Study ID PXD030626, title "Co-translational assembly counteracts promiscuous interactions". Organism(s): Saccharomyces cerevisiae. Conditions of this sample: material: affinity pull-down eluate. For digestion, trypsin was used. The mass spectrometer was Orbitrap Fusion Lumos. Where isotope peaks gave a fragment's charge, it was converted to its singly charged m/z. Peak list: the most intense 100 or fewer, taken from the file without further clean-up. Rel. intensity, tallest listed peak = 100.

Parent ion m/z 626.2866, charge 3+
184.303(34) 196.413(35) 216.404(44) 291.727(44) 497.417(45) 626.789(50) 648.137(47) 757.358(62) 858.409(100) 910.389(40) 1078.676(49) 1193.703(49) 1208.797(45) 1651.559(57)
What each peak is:
* 757.358 = y8
* 858.409 = y9
Shortlist:
1. QLAQDQM(ox)STTGSNSAGHK [low]